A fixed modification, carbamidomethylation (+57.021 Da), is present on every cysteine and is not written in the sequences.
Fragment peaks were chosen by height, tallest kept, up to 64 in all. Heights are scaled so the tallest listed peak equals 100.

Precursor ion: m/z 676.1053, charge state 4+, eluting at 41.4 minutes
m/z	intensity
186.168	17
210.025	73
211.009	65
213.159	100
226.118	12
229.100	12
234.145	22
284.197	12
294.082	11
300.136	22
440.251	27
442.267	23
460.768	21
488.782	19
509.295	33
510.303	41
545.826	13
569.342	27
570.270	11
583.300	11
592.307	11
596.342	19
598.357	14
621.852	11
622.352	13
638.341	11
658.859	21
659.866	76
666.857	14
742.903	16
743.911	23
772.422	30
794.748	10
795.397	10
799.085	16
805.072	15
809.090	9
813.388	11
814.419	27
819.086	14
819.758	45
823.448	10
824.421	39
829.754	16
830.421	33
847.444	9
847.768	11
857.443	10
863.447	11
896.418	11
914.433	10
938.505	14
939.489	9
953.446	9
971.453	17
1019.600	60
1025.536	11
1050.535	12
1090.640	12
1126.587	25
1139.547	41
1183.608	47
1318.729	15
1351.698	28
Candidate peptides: not identified

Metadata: The sample analysed here came from Homo sapiens. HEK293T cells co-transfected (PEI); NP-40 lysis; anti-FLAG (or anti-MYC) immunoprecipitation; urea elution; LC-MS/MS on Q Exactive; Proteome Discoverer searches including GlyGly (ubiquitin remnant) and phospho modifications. The sample: strain: HEK293T; material: cells; genotype: FLAG-KAP1 overexpression. Digestion protease: trypsin. The measurements used Q Exactive as the mass spectrometer and HCD for fragmentation.